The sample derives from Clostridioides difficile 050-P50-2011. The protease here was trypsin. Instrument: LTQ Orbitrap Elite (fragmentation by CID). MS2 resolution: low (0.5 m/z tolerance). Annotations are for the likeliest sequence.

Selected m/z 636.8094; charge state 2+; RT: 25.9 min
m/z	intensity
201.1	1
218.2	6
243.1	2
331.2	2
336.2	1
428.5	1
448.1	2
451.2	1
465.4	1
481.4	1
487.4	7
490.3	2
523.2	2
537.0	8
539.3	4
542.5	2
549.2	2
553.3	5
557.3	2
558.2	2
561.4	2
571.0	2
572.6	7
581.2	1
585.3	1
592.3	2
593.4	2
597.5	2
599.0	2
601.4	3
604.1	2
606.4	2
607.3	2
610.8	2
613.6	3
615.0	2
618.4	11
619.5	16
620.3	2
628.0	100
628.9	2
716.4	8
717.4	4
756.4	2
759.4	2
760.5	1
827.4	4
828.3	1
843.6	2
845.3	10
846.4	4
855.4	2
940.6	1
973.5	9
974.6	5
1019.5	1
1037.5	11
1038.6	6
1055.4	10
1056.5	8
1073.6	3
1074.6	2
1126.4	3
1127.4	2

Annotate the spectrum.
- 628.0: p-H2O++
- 1037.5: b9-H2O+
- 1055.4: b9+
- 845.3: y7+
- 973.5: y8+
- 537.0: y9++
- 1056.5: b9+ iso1
- 716.4: y6+
- 487.4: y8++
- 218.2: y2+
- 553.3: y5+
- 974.6: y8+ iso1
- 827.4: y7-H2O+
- 539.3: b5-H2O+
- 846.4: y7+ iso1
- 717.4: y6+ iso1
- 1126.4: b10+
- 759.4: b7-H2O+
- 557.3: b5+
- 1127.4: b10+ iso1
- 828.3: y7-H2O+ iso1
- 760.5: b7-H2O+ iso1

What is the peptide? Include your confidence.
EAVKEYGYDAK
Probability correct: 99%
Alternative assignments: n/a

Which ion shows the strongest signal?
m/z 628.0 is identified as p-H2O++, representing the whole peptide after loss of water.

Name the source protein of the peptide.
Polysaccharide deacetylase (pdaA_6, A0AB74R4C1), residues 67 to 77; it is shared, with other genes numbering 2.

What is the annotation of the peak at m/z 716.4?
m/z 716.4 = y6+; the last 6 residues (YGYDAK), charge 1+.